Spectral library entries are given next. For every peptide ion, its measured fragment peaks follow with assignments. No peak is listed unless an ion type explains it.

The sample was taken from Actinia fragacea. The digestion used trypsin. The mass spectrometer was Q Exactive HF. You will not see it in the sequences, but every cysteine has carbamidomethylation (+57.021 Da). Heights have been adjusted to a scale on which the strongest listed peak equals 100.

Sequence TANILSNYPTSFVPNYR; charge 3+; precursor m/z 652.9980
120.081,100.0 [immonium F]
136.075,78.5 [immonium Y]
145.096,14.2 [a2]
173.092,15.6 [b2]
175.118,11.0 [y1]
275.141,9.0 [y4++]
287.134,17.0 [b3]
400.217,14.9 [b4]
452.223,12.7 [y3]
549.276,81.2 [y4]
648.341,29.4 [y5]
795.409,15.9 [y6]
860.407,9.1 [b8-NH3]
882.443,29.0 [y7]
983.490,26.2 [y8]
1062.530,15.2 [y9-H2O]
1063.538,18.0 [y9-H2O M+1]
1080.545,30.5 [y9]
Assignment confidence: secure, 99%

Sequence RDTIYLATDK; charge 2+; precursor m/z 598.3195
129.102,100.0 [y1-H2O]
130.086,20.0 [y1-NH3]
136.075,30.2 [immonium Y]
147.112,38.5 [y1]
262.139,22.6 [y2]
363.186,15.0 [y3]
434.223,8.5 [y4]
486.263,5.4 [b4]
589.311,8.9 [precursor-H2O++]
589.810,9.1 [precursor-NH3++]
649.328,36.1 [b5]
734.413,12.0 [a6]
762.412,21.4 [b6]
805.447,9.4 [y7-H2O]
833.450,16.3 [b7]
906.498,5.5 [y8-H2O]
934.494,7.1 [b8]
1049.520,16.8 [b9]
Assignment confidence: secure, 99%

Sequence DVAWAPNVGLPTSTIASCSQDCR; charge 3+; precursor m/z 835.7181
159.091,61.0 [immonium W]
175.119,24.5 [y1]
215.102,45.8 [b2]
286.139,54.8 [b3]
311.169,27.7 [internal-PNV]
335.148,48.6 [y2]
368.189,20.9 [internal-PNVG]
382.207,18.8 [internal-APNV]
472.218,33.7 [b4]
481.274,34.4 [internal-PNVGL]
543.255,43.5 [b5]
665.262,32.5 [y5]
825.295,18.8 [y6]
912.328,62.1 [y7]
983.364,100.0 [y8]
1096.442,18.1 [y9]
1195.560,21.2 [y22++]
1482.622,69.0 [y13]
Assignment confidence: secure, 99%